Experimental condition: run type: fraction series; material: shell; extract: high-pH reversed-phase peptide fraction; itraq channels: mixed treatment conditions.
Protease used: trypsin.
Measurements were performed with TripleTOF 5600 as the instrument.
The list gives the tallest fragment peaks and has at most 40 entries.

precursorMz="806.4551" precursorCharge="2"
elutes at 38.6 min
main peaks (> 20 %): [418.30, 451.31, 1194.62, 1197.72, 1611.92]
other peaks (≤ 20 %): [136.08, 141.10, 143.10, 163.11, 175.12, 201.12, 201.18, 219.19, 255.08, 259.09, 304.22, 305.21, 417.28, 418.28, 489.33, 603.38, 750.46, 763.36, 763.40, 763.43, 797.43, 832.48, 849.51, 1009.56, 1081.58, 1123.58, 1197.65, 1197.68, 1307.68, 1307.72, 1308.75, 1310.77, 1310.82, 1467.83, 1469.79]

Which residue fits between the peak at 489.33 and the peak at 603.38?
Observed difference: 114.05. Matching residue: asparagine (N). Residue mass: 114.04.

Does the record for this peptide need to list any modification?
Yes. To be listed: an iTRAQ 8-plex tag on the N-terminus.

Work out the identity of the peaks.
b1 (418.30), y10 (1194.62), y6 (763.40), b5 (849.51), y9 (1123.58), y8 (1009.56), b2 (489.33), b5-NH3 (832.48), imm(Y) (136.08), y1 (175.12), b3 (603.38)

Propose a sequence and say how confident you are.
(+304.21)-LANFVPLTNYR (very high)

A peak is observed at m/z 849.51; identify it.
m/z 849.51 is assigned as b5, that is, the first 5 residues (LANFV), charge 1+.

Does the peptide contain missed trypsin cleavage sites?
None.

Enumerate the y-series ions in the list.
y1, y6, y8, y9 and y10.